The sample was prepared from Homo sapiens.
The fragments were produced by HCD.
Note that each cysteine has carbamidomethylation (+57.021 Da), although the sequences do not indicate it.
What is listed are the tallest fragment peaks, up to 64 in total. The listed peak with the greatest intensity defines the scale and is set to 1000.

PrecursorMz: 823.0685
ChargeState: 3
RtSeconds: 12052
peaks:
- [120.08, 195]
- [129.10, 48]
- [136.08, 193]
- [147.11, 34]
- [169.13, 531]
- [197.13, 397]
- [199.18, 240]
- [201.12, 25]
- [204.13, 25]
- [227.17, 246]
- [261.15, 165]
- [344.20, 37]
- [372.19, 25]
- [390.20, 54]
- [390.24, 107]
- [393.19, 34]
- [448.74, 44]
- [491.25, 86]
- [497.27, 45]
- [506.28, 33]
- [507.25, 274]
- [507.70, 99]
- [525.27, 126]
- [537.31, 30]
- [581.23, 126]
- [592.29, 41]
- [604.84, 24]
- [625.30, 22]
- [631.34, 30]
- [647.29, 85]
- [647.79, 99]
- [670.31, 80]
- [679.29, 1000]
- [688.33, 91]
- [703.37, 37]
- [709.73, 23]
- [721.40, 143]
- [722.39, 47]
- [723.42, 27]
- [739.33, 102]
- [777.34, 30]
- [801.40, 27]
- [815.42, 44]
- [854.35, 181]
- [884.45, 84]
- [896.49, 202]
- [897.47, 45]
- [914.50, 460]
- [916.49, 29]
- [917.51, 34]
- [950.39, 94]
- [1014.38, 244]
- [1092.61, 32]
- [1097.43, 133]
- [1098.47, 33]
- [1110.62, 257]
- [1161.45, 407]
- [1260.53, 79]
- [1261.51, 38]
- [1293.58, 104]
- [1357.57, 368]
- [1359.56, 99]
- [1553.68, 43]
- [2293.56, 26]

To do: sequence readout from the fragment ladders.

Neutral precursor mass: 2466.184 Da, from m/z 823.0685 at charge 3+.

y ladder, starting at 19.018 for water plus a proton, read from the C-terminus:
y1 147.11: +128.09 = K
y2 204.13: +57.02 = G
y3 261.15: +57.02 = G
y4 390.20: +129.05 = E
y5 491.25: +101.05 = T
y6 592.29: +101.04 = T
y7 739.33: +147.04 = M(+15.99)
y8 854.35: +115.02 = D
y9 1014.38: +160.03 = C(+57.02)
y10 1161.45: +147.07 = F
y11 1260.53: +99.08 = V
y12 1357.57: +97.04 = P
y14 1553.68: +196.11 = a gap, perhaps P + V
From the end of the y ladder to the whole peptide (MH+): 913.51 = an unread stretch

The b series is read from the N-terminus and starts from a proton (1.007):
b2 227.17: +226.16 = tentatively L/I + L/I
b3 390.24: +163.07 = Y
b ion 631.34: +241.10 = an unread stretch
b ion 815.42: +184.08 = a gap, perhaps P + S
b ion 914.50: +99.08 = V
b ion 1110.62: +196.12 = a gap, perhaps P + V

Result: {226.16}Y{241.10}{184.08}V{196.12}PVFCDM[+15.9949]TTEGGK, incomplete where a mass is shown.

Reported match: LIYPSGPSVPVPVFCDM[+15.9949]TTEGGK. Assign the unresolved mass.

226.16 = LI (calculated 226.168)
241.10 = PSG (calculated 241.106)
184.08 = PS (calculated 184.085)
196.12 = PV (calculated 196.121)
Peptide mass: 2466.181 Da (calculated).

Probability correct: 99%
Peak annotations: 147.11 y1 | 204.13 y2 | 261.15 y3 | 390.20 y4 | 491.25 y5 | 592.29 y6 | 739.33 y7 | 854.35 y8 | 1014.38 y9 | 507.70 y9^2 | 1161.45 y10 | 581.23 y10^2 | 1260.53 y11 | 1357.57 y12 | 679.29 y12^2 | 1553.68 y14 | 777.34 y14^2 | 227.17 b2 | 390.24 b3 | 631.34 b6 | 815.42 b8 | 914.50 b9 | 1110.62 b11 | 129.10 y1-H2O | 372.19 y4-H2O | 950.39 y9-CH4SO | 1293.58 y12-CH4SO | 647.29 y12-CH4SO^2 | 896.49 b9-H2O | 1092.61 b11-H2O | 199.18 a2 | 169.13 VP-CO internal | 197.13 VP internal | 344.20 PVF internal | 525.27 PSGPSV internal | 120.08 immonium F | 136.08 immonium Y | 647.79 y12-CH4SO^2 M+1